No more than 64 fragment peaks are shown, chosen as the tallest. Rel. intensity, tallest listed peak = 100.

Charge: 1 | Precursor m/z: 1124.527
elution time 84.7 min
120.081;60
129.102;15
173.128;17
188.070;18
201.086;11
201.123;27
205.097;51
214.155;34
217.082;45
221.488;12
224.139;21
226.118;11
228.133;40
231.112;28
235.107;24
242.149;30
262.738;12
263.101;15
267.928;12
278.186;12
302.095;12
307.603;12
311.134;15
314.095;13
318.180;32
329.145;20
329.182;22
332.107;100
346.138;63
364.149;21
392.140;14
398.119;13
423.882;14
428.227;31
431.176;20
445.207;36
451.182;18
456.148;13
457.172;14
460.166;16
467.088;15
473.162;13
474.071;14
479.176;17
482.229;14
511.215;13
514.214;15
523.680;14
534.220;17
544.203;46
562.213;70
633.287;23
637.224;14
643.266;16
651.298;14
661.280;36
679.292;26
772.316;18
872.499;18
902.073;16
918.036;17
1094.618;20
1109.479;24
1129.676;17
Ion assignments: 205.097 = y1+ +W, 318.180 = y2+ +L, 217.082 = b2+ +SE, 332.107 = b3+ +D, 479.176 = b4+ +F, 679.292 = b6+ +TV, 428.227 = y3-H2O+, 562.213 = b5-H2O+, 661.280 = b6-H2O+, 451.182 = a4+, 651.298 = a6+, 329.182 = internal-TVQ, 346.138 = internal-DFT-H2O, 364.149 = internal-DFT, 120.081 = imm. F
Candidate: SEDFTVQLW
Match probability: 0.99
Next best: n/a
Mods: none; Chemical formula: C52H73N11O17; Calculated monoisotopic mass: 1123.5186 Da; Cleavages seen: 6 of 8; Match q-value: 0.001; Species: Homo sapiens; Precursor neutral mass: 1123.520 Da

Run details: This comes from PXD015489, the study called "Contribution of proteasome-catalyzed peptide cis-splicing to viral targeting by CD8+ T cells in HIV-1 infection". The sample originates from Homo sapiens. Conditions of this sample: strain: C8166; material: T cell line cells; treatment: HIV-1 IIIB infection; extract: HLA class I-bound peptides (W6/32 immunoprecipitation). The workflow contained no protease digestion step. The peptides were measured on Orbitrap Fusion Lumos.